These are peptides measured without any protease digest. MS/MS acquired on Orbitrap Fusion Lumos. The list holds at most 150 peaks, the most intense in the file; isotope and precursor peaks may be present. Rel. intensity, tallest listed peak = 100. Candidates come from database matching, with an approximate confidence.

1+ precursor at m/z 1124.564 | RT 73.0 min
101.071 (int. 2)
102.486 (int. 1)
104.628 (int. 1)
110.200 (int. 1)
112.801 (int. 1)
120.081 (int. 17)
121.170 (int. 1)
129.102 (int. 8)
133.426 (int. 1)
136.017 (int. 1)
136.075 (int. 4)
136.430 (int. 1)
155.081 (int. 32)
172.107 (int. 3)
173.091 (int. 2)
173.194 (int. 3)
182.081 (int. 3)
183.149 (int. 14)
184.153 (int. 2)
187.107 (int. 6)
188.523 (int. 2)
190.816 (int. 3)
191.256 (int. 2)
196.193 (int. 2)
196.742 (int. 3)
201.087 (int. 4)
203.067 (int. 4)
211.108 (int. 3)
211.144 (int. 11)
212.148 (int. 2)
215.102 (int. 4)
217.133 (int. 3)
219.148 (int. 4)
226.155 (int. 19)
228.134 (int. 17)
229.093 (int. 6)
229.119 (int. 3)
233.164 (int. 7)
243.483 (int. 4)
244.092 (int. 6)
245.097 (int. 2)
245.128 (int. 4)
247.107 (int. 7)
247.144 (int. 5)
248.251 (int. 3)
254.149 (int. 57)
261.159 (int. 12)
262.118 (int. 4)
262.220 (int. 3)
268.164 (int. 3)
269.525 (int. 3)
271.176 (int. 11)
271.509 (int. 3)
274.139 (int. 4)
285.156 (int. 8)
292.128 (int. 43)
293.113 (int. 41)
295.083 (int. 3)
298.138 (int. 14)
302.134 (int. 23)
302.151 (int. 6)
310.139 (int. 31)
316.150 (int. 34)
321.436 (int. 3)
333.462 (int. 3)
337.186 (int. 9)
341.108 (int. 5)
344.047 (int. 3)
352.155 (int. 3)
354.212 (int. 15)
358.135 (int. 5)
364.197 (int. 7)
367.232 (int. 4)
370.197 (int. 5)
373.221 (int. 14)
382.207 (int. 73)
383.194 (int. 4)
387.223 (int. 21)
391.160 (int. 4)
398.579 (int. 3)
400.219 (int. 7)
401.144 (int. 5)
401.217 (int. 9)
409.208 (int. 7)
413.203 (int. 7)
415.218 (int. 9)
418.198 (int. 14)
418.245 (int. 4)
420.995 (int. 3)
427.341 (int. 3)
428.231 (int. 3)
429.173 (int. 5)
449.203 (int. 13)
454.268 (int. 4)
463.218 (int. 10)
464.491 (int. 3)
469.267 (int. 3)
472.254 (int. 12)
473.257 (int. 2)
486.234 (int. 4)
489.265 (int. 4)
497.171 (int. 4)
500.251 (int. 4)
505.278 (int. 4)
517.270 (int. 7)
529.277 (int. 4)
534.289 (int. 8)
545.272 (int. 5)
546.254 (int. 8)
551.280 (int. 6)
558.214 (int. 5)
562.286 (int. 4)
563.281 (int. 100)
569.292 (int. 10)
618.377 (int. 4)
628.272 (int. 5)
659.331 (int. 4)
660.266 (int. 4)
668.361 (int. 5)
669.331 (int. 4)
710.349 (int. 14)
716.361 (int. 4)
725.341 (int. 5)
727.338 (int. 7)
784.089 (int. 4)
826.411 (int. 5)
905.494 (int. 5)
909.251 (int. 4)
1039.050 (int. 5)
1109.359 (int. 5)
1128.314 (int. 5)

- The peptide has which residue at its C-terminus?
  Tyrosine (Y).

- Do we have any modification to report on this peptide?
  Negative.

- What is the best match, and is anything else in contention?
  #1 LSDVFPGVQY (confidence 99%)

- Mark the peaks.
  563.281: y5, 382.207: internal PGVQ, 254.149: internal PGV, 292.128: y2-H2O, 316.150: b3, 310.139: y2, 302.134: internal SDV, 387.223: a4, 120.081: imm F, 710.349: y6, 449.203: internal SDVF, 401.217: internal VFPG, 415.218: b4, 534.289: a5, 285.156: internal GVQ, 546.254: y5-NH3, 409.208: y3, 302.151: internal FPG, 136.075: imm Y, 562.286: b5, 716.361: b7, 182.081: y1, 101.071: imm Q

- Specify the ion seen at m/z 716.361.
  That peak, m/z 716.361, is b7: the first 7 residues (LSDVFPG), charge 1+.

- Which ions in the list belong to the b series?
  b3, b4, b5 and b7.

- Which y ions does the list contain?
  y1, y2, y3, y5 and y6.